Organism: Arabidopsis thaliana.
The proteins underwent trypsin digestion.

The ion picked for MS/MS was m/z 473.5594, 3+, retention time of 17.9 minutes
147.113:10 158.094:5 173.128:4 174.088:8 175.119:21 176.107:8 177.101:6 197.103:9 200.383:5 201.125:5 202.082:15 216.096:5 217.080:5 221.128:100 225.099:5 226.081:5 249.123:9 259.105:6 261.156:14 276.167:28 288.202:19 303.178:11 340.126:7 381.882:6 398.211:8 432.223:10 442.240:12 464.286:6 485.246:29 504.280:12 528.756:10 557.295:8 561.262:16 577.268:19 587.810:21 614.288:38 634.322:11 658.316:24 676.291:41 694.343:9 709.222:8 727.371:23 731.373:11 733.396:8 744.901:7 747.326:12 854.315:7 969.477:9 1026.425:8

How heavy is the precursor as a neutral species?
The calculation (m/z − 1.00728) × 3 returns 1417.656 Da.

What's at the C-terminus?
Lysine, symbol K.

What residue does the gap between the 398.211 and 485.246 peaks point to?
Between the peaks lies a gap of 87.035, matching serine (S), for which the residue mass is 87.032.

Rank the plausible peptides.
TFNSGNALESHNK [high]

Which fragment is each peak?
y1 at 147.113 | y2 at 261.156 | y3 at 398.211 | y4 at 485.246 | y5 at 614.288 | y6 at 727.371 | y9 at 969.477 | y10^2 at 528.756 | b2 at 249.123 | y11-NH3^2 at 577.268 | a2 at 221.128 | NSG internal at 259.105

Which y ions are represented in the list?
y1, y2, y3, y4, y5, y6, y9 and y10.

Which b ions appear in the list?
b2.

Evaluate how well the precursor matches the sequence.
By calculation the m/z is 473.5601, which means an error of -1.6 ppm.

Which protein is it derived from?
Histone deacetylase HDT1 (HDT1, Q9FVE6), residues 226 to 238 (shared; other genes: 4).